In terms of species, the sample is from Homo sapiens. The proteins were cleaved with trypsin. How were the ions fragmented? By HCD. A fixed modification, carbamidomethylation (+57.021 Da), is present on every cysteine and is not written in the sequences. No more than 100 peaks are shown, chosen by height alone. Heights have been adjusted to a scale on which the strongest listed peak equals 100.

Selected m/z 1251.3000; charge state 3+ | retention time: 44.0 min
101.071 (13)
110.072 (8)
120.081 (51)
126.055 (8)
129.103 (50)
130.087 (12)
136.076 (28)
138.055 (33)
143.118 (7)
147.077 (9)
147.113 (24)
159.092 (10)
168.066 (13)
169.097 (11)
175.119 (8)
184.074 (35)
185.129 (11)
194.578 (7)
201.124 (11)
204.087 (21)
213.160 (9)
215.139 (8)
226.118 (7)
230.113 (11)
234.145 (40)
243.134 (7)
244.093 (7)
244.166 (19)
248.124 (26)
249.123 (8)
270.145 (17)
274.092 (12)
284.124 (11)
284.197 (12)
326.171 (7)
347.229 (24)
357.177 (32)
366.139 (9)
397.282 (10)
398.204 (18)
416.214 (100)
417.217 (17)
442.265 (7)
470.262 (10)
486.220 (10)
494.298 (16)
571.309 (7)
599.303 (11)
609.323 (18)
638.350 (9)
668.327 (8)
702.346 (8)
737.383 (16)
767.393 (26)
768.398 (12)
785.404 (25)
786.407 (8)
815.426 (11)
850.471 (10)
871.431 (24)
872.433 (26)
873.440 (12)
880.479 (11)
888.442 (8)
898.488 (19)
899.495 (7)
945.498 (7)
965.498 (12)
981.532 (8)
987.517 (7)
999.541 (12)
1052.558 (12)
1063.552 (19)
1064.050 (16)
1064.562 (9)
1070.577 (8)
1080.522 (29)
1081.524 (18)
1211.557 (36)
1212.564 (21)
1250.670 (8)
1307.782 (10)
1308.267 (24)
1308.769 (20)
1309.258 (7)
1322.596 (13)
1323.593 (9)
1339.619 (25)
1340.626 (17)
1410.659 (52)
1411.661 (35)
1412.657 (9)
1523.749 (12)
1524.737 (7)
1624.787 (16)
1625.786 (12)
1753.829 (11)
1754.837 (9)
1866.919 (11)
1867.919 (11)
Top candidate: LDQIESVITATSAN[Deamidated]TQLVLETLAQMDDLQDFLSK
Confidence in the match: toss-up
Close rivals: LDQIESVITATSANTQ[Deamidated]LVLETLAQMDDLQDFLSK [long shot]; LDQIESVITATSANTQLVLETLAQMDDLQDFLSK with an M+1 precursor [long shot]
Measured neutral mass: 3750.878 Da
Assigned peaks (best match): 101.071 [imm. Q] | 120.081 [imm. F] | 129.103 [y1-H2O] | 130.087 [y1-NH3] | 147.113 [y1] | 185.129 [internal LA] | 201.124 [a2] | 213.160 [internal VI] | 215.139 [internal IT] | 230.113 [internal TQ] | 234.145 [y2] | 243.134 [internal IE] | 244.093 [internal DQ] | 347.229 [y3] | 357.177 [b3] | 442.265 [a4] | 470.262 [b4] | 486.220 [internal DQIE] | 494.298 [y4] | 571.309 [a5] | 599.303 [b5] | 609.323 [y5] | 668.327 [b6-H2O] | 737.383 [y6] | 767.393 [b7-H2O] | 768.398 [b7-H2O isotope] | 785.404 [b7] | 786.407 [b7 isotope] | 850.471 [y7] | 880.479 [b8-H2O] | 898.488 [b8] | 899.495 [b8 isotope] | 965.498 [y8] | 981.532 [b9-H2O] | 999.541 [b9] | 1052.558 [b10-H2O] | 1070.577 [b10] | 1080.522 [y9] | 1081.524 [y9 isotope] | 1211.557 [y10] | 1212.564 [y10 isotope] | 1322.596 [y11-NH3] | 1323.593 [y11-NH3 isotope] | 1339.619 [y11] | 1340.626 [y11 isotope] | 1410.659 [y12] | 1411.661 [y12 isotope] | 1412.657 [y12 2nd isotope] | 1523.749 [y13] | 1624.787 [y14] | 1625.786 [y14 isotope] | 1753.829 [y15] | 1754.837 [y15 isotope] | 1866.919 [y16] | 1867.919 [y16 isotope]